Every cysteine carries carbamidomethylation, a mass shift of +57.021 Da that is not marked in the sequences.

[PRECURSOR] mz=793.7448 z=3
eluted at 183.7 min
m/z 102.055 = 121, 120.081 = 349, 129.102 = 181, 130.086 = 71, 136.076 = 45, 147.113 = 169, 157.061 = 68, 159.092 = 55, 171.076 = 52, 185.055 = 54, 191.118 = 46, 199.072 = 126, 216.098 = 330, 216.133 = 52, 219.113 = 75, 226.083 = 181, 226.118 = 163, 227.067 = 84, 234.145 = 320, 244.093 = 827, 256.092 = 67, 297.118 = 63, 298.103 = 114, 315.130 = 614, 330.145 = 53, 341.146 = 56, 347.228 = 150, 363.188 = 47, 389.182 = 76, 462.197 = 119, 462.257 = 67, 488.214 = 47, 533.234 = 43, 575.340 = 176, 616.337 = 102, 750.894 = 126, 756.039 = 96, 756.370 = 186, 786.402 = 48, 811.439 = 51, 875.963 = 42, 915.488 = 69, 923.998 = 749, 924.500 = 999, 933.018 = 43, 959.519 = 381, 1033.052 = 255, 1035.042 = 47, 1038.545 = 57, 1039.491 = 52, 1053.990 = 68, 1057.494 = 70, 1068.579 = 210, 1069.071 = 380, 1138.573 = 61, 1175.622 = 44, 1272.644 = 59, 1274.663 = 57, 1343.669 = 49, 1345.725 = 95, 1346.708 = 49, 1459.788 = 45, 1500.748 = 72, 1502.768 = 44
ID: NEAFAPQYLAVERSLDLDISK
Reliability: almost certain
Runners-up: -
Modified residues: none; Molecular formula: C106H167N27O35; Calculated monoisotopic mass: 2378.2118 Da; Error: +0.3 ppm; Matched intensity: 75%; Organism: Homo sapiens; Measured neutral mass: 2378.213 Da; Order taken from the database: N1-E2, P6-Q7, Y8-L9, A10-V11, E12-D16
Labelled peaks: y16++ isotope = 924.500 | b2 = 244.093 | y16++ = 923.998 | b3 = 315.130 | y17++ = 959.519 | immonium F = 120.081 | a2 = 216.098 | y2 = 234.145 | y18++ = 1033.052 | y19++ = 1068.579 | y1-H2O = 129.102 | b2-H2O = 226.083 | y5 = 575.340 | y1 = 147.113 | internal PQ = 226.118 | y3 = 347.228 | immonium E = 102.055 | b4 = 462.197 | b3-NH3 = 298.103 | y12 = 1345.725 | b2-NH3 = 227.067 | internal PQY = 389.182 | internal AF = 219.113 | y1-NH3 = 130.086 | y16-NH3++ = 915.488 | y4 = 462.257 | b3-H2O = 297.118 | y2-H2O = 216.133 | y14++ = 811.439 | internal AF-CO = 191.118 | immonium Y = 136.076 | y10 = 1175.622 | b5 = 533.234

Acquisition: This one is from Homo sapiens. Sample details: method: Q Exactive, LC-MS/MS. Dissociation method: HCD.